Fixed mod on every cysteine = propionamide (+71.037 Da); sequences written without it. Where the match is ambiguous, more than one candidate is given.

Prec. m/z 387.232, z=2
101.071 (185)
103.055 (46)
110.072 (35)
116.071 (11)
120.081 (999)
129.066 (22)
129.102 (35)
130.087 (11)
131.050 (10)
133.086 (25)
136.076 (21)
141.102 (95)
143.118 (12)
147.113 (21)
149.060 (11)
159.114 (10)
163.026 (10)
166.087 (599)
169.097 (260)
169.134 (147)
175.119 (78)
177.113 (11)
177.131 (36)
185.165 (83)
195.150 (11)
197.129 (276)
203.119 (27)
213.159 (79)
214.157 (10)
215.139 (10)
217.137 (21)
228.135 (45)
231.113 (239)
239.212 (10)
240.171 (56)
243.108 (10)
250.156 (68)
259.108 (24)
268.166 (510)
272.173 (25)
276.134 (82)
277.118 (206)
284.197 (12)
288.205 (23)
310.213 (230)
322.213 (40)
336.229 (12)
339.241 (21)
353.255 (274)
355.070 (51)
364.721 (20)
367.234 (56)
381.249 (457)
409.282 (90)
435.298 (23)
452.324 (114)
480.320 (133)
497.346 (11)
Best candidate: APVIVQF - 95%
Elemental formula: C38H60N8O9 | Share of listed intensity explained: 82% | Neutral mass: 772.449 Da
Ion assignments: 120.08 [imm(F)] | 166.09 [y1] | 268.17 [b3] | 381.25 [b4] | 197.13 [int PV] | 353.26 [a4] | 169.10 [b2] | 310.21 [int PVI] | 277.12 [y2-NH3] | 101.07 [imm(Q)] | 169.13 [int PV-CO] | 480.32 [b5] | 452.32 [a5] | 141.10 [a2] | 409.28 [int PVIV] | 185.17 [int VI-CO] | 276.13 [y2-H2O] | 213.16 [int VI] | 250.16 [b3-H2O] | 240.17 [a3] | 228.14 [int VQ]

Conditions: Proteolysis was carried out with trypsin. What were the spectra measured on? Q Exactive.